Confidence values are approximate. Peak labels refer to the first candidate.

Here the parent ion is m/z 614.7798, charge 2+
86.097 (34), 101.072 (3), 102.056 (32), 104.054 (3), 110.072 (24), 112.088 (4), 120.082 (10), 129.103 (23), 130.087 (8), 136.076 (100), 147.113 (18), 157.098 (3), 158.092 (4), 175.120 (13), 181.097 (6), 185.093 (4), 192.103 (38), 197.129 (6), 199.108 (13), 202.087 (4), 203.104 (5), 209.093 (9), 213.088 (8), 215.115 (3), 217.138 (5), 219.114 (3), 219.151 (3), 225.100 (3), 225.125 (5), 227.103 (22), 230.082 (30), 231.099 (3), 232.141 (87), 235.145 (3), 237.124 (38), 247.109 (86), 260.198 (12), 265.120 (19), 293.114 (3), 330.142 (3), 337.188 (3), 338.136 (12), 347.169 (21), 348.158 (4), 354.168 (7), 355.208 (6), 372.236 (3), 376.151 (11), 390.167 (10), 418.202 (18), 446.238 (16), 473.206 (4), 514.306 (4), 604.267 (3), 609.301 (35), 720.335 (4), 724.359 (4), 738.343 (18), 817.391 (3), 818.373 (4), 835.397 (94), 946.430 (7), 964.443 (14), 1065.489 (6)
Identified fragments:
m/z 175.120: y1 +R
m/z 232.141: y2 +G
m/z 347.169: y3 +D
m/z 446.238: y4 +V
m/z 609.301: y5 +Y
m/z 738.343: y6 +E
m/z 835.397: y7 +P
m/z 418.202: y7++
m/z 964.443: y8 +E
m/z 1065.489: y9 +T
m/z 265.120: b2 +YT
m/z 158.092: y1-NH3
m/z 215.115: y2-NH3
m/z 330.142: y3-NH3
m/z 720.335: y6-H2O
m/z 817.391: y7-H2O
m/z 818.373: y7-NH3
m/z 946.430: y8-H2O
m/z 247.109: b2-H2O
m/z 376.151: b3-H2O
m/z 473.206: b4-H2O
m/z 237.124: a2
m/z 199.108: int. EP-CO
m/z 203.104: int. TE-CO
m/z 209.093: int. EP-H2O
m/z 213.088: int. TE-H2O
m/z 227.103: int. EP
m/z 231.099: int. TE
m/z 293.114: int. EY
m/z 390.167: int. PEY
m/z 604.267: int. PEYVD
m/z 102.056: immonium E
m/z 112.088: immonium R-NH3
m/z 136.076: immonium Y
Sequence: YTEPEYVDGR
Probability correct: 0.99
Modifications: none
Molecular formula: C54H77N13O20
Precursor mass error: +3.5 ppm
Matched intensity: 71%
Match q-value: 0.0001
Protein: Hydroxylamine oxidoreductase (hao, Q1PX48)
Position in protein: 70-79
Neutral mass: 1227.545 Da
Order taken from the database: none

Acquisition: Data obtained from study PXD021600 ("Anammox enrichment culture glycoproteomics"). The study covers Candidatus Kuenenia stuttgartensis and Candidatus Brocadia sapporoensis. The sample: material: enrichment culture biomass. Cleaved with trypsin. Fragmentation was carried out by HCD, with Q Exactive as the instrument.